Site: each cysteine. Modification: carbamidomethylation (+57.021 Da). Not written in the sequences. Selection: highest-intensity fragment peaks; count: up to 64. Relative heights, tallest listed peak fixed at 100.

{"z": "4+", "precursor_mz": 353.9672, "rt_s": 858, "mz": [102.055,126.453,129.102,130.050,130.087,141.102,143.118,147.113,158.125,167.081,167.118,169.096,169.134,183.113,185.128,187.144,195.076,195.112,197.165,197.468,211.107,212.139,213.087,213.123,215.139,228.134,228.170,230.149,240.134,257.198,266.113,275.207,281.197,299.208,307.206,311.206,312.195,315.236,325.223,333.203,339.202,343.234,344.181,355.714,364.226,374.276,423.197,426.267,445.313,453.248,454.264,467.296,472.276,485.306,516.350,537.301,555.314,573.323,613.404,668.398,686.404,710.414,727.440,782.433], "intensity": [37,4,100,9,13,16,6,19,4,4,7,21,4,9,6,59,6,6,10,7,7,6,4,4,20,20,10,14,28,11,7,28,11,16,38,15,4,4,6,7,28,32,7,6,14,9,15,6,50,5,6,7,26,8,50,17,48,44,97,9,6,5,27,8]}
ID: KTIETLNPAAVKK
Probability: 0.99
Modifications: none
Formula: C63H113N17O19
Precursor mass error: -0.1 ppm
Matched intensity: 83%
Cleavages seen: 11 of 12
Order not shown by the fragments: K1-T2
Fragment assignments: 102.055 is E immonium | 129.102 is y1-H2O | 130.087 is y1-NH3 | 141.102 is PA-CO internal | 147.113 is y1 | 169.096 is PA internal | 187.144 is TI-CO internal | 212.139 is b2-H2O | 213.123 is b2-NH3 | 215.139 is TI internal | 228.134 is LN internal | 228.170 is VK internal | 230.149 is b2 | 240.134 is PAA internal | 257.198 is y2-H2O | 275.207 is y2 | 299.208 is AVK internal | 307.206 is y6^2 | 315.236 is a3 | 325.223 is b3-H2O | 339.202 is PAAV internal | 343.234 is b3 | 344.181 is TIE internal | 355.714 is y7-NH3^2 | 364.226 is y7^2 | 374.276 is y3 | 445.313 is y4 | 454.264 is b4-H2O | 467.296 is PAAVK internal | 472.276 is b4 | 516.350 is y5 | 555.314 is b5-H2O | 573.323 is b5 | 613.404 is y6 | 668.398 is b6-H2O | 686.404 is b6 | 710.414 is y7-NH3 | 727.440 is y7 | 782.433 is b7-H2O

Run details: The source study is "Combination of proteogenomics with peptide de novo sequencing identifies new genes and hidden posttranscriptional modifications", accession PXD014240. Origin (species): Sordaria macrospora. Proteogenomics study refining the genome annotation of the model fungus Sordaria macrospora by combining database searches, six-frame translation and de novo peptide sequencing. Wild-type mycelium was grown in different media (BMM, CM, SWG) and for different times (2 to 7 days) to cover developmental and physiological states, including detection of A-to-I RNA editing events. Experimental condition: strain: R19027 (wild type); genotype: wild type; genome: PRJNA391581; material: mycelium; time: 7 days; medium: BMM liquid medium; method: trypsin digestion, pH 8. The enzyme used for digestion was trypsin.